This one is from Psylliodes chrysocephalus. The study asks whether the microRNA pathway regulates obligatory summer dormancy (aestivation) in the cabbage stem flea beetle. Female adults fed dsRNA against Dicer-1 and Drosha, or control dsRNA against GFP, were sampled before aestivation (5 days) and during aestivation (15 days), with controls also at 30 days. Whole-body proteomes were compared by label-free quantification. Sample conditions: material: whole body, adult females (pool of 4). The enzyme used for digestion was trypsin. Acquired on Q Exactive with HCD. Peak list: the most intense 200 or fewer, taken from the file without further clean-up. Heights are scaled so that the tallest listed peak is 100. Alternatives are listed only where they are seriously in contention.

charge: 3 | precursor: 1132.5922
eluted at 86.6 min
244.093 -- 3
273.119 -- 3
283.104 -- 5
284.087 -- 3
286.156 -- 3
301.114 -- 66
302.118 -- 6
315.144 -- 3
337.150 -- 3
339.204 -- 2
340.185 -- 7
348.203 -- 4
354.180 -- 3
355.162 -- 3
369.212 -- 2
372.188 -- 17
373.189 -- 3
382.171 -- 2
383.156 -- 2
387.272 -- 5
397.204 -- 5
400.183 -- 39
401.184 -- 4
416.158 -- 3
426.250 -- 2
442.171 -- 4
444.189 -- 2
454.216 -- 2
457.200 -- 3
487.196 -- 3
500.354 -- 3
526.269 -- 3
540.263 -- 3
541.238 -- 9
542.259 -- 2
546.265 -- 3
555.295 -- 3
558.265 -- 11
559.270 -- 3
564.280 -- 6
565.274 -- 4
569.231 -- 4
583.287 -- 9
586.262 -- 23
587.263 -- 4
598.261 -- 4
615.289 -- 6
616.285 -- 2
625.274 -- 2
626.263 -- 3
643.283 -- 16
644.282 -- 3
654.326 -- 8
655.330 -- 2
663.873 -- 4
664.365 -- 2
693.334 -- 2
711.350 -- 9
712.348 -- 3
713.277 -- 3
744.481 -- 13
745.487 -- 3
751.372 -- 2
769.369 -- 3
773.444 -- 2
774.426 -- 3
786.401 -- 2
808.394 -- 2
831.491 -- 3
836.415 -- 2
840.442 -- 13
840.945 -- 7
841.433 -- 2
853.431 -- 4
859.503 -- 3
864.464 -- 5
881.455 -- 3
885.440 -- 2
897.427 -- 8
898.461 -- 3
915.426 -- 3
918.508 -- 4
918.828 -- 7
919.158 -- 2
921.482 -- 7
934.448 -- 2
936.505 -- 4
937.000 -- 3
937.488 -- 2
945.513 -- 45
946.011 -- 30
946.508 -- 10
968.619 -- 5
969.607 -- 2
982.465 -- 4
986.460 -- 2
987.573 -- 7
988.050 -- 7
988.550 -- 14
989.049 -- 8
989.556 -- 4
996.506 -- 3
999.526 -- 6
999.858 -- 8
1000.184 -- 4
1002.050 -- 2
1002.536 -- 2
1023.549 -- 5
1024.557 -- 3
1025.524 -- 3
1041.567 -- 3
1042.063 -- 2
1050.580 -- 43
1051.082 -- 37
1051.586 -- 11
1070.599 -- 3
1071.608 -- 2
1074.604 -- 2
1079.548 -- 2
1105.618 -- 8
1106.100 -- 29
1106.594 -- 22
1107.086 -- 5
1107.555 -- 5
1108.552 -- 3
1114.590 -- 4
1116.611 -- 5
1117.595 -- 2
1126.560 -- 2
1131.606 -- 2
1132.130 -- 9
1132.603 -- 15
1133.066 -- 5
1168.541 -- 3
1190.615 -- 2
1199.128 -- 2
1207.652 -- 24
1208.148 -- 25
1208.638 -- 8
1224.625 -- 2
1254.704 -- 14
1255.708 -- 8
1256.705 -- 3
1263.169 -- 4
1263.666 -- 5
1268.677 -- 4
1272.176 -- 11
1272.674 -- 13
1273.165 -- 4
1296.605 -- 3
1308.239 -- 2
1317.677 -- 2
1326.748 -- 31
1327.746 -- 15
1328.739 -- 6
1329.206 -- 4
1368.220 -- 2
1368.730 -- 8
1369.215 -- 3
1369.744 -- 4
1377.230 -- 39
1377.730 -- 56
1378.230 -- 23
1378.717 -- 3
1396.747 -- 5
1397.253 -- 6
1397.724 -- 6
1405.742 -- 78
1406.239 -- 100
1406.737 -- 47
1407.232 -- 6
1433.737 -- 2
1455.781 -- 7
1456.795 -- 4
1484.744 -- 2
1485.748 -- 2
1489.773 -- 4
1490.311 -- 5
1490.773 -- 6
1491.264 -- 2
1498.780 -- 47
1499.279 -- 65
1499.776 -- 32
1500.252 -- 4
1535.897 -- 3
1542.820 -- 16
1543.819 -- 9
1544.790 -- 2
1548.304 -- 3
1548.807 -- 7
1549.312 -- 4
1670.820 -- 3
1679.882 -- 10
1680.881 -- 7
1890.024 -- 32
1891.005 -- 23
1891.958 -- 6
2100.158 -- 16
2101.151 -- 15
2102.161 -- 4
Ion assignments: 387.272 = y3; 500.354 = y4; 744.481 = y6; 859.503 = y7; 987.573 = y8; 1116.611 = y9; 1326.748 = y11; 663.873 = y11++; 1455.781 = y12; 1542.820 = y13; 1679.882 = y14; 840.442 = y14++; 1890.024 = y16; 945.513 = y16++; 1002.050 = y17++; 2100.158 = y18; 1050.580 = y18++; 1207.652 = y20++; 1272.176 = y21++; 1377.230 = y23++; 1405.742 = y24++; 1498.780 = y25++; 1548.304 = y26++; 301.114 = b3; 400.183 = b4; 586.262 = b5; 643.283 = b6; 853.431 = b8; 982.465 = b9; 1168.541 = b10; 1296.605 = b11; 936.505 = y16-H2O++; 1041.567 = y18-H2O++; 1105.618 = y19-H2O++; 1106.100 = y19-NH3++; 1199.128 = y20-NH3++; 1263.169 = y21-H2O++; 1368.220 = y23-H2O++; 1368.730 = y23-NH3++; 1396.747 = y24-H2O++; 1489.773 = y25-H2O++; 283.104 = b3-H2O; 284.087 = b3-NH3; 382.171 = b4-H2O; 383.156 = b4-NH3; 569.231 = b5-NH3; 625.274 = b6-H2O; 626.263 = b6-NH3; 273.119 = a3; 372.188 = a4; 558.265 = a5; 615.289 = a6; 244.093 = internal DQ; 286.156 = internal VW; 315.144 = internal WQ; 339.204 = internal QPI; 340.185 = internal PLE; 348.203 = internal PIH; 444.189 = internal EWQ; 526.269 = internal PLEW; 541.238 = internal EWQP; 564.280 = internal PIHSE; 654.326 = internal PLEWQ; 302.118 = b3 13C; 373.189 = a4 13C; 401.184 = b4 13C; 559.270 = a5 13C; 587.263 = b5 13C; 644.282 = b6 13C; 655.330 = internal PLEWQ 13C; 745.487 = y6 13C; 840.945 = y14++ 13C; 937.000 = y16-H2O++ 13C; 946.011 = y16++ 13C; 946.508 = y16++ 13C2; 1042.063 = y18-H2O++ 13C; 1051.082 = y18++ 13C; 1051.586 = y18++ 13C2; 1106.594 = y19-NH3++ 13C; 1208.148 = y20++ 13C; 1263.666 = y21-H2O++ 13C; 1272.674 = y21++ 13C; 1273.165 = y21++ 13C2; 1327.746 = y11 13C; 1328.739 = y11 13C2; 1377.730 = y23++ 13C; 1378.230 = y23++ 13C2; 1397.253 = y24-H2O++ 13C; 1406.239 = y24++ 13C; 1406.737 = y24++ 13C2; 1407.232 = y24++ 13C3; 1456.795 = y12 13C; 1499.279 = y25++ 13C; 1499.776 = y25++ 13C2; 1543.819 = y13 13C; 1548.807 = y26++ 13C; 1549.312 = y26++ 13C2; 1680.881 = y14 13C; 2101.151 = y18 13C; 2102.161 = y18 13C2
Peptide: GDQVWGPLEWQPIPIHSEPLEQDMLLLVR
Match probability: 99%
Modified residues: none; Elemental formula: C156H239N39O44S; Error: +4.8 ppm; Matched intensity: 77%; Bonds covered: 20 of 28; Protein's organism: Psylliodes chrysocephalus; Order taken from the database: G1-Q3, P7-L8, P14-I15, P19-L20, M24-L25, L27-R29